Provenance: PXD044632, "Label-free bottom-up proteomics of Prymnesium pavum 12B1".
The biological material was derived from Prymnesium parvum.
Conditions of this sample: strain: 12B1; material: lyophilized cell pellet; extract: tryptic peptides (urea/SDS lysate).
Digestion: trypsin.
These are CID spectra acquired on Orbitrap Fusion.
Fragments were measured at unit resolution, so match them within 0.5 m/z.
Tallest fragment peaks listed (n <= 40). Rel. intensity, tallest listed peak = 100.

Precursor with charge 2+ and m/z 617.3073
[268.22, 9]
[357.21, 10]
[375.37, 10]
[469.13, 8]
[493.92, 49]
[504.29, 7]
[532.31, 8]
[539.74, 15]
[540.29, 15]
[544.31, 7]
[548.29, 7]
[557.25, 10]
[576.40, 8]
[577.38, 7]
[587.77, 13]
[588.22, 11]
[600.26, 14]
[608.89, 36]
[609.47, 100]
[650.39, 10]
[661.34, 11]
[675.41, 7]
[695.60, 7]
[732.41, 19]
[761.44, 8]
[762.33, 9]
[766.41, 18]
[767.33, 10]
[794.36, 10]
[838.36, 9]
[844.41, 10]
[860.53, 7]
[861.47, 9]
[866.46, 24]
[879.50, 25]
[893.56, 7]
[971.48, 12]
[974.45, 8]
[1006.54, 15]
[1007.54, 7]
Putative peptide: IDLMNAGTDVGK (prob. 70%)
Assigned peaks:
576.40  y6
761.44  y8